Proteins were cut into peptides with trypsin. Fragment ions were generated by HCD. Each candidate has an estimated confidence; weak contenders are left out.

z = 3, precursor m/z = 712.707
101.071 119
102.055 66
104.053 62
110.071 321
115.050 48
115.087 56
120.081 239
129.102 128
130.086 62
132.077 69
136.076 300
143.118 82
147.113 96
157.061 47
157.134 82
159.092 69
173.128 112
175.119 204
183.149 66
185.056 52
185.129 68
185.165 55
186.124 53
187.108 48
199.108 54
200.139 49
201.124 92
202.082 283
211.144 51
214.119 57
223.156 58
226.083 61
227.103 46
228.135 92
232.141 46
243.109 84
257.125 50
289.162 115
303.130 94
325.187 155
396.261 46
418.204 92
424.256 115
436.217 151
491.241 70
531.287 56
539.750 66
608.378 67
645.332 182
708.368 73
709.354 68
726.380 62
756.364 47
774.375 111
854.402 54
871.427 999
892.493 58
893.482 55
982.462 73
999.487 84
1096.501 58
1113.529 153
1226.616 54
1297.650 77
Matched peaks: 101.071: imm(Q), 102.055: imm(E), 157.134: int LA-CO, 175.119: y1, 183.149: int PL-CO, 185.056: b2-NH3, 185.129: int LA, 186.124: int NV-CO, 199.108: int TP, 200.139: int LN-CO, 202.082: b2, 211.144: int PL, 214.119: int NV, 227.103: int PE, 228.135: int LN, 243.109: int NQ, 289.162: y2, 303.130: b3, 325.187: int PLN, 418.204: y3, 424.256: int PLNV, 436.217: y7++, 491.241: y8-H2O++, 531.287: y4, 608.378: int PLNVLA, 645.332: y5, 708.368: b7-H2O, 709.354: b7-NH3, 726.380: b7, 756.364: y6-H2O, 774.375: y6, 854.402: y7-NH3, 871.427: y7, 892.493: b9-H2O, 893.482: b9-NH3, 982.462: y8-NH3, 999.487: y8, 1096.501: y9-NH3, 1113.529: y9, 1226.616: y10, 1297.650: y11
What it could be:
1) SNTPLNVLALNQPENIENR 99%
PTMs: none | Formula: C90H150N28O32 | Theoretical neutral mass: 2135.0971 Da | Share of listed intensity explained: 67% | Bonds covered: 14 of 18 | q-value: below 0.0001 | Measured neutral mass: 2135.099 Da